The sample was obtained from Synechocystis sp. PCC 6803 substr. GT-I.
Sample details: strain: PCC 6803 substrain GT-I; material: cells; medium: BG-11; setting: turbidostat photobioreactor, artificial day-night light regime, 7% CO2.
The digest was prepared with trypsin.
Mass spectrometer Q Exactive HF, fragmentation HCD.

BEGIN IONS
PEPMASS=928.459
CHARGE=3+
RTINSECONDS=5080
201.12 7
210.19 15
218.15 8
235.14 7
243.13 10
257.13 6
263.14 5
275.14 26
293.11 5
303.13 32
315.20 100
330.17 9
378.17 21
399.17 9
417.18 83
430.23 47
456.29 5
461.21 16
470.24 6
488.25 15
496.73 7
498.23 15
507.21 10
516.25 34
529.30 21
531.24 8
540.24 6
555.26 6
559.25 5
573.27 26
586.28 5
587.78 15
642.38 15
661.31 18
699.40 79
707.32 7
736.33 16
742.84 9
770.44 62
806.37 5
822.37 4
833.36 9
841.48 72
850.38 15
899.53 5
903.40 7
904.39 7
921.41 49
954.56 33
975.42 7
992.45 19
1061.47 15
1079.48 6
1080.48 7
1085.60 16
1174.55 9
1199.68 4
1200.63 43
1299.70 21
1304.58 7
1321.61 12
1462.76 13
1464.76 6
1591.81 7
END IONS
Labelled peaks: y_2 218.15 | y_3 315.20 | y_4 430.23 | y_5 529.30 | y_6 642.38 | y_7 699.40 | y_8 770.44 | y_9 841.48 | y_10 954.56 | y_11 1085.60 | y_12 1200.63 | y_13 1299.70 | y_14 1462.76 | y_15 1591.81 | b_2 303.13 | b_3 417.18 | b_4 516.25 | b_5 573.27 | b_6 736.33 | b_7 850.38 | b_8 921.41 | b_9 992.45 | b_10 1079.48 | b_12 1321.61 | y_2-NH3 201.12 | b_3-H2O 399.17 | b_4-H2O 498.23 | b_5-H2O 555.26 | b_8-H2O 903.40 | b_8-NH3 904.39 | b_9-NH3 975.42 | b_10-H2O 1061.47 | b_11-H2O 1174.55 | b_12-NH3 1304.58 | a_2 275.14 | a_4 488.25 | a_7 822.37 | internal YV-CO 235.14 | internal LE 243.13 | internal YV 263.14 | internal EY 293.11 | internal SLE 330.17 | internal YVD 378.17 | internal EYVD 507.21 | b_10 iso1 1080.48
Best match: [Delta:H(2)C(2)]-EFNVGYNAASLEYVDMLAAGIVDPAK, 0.85
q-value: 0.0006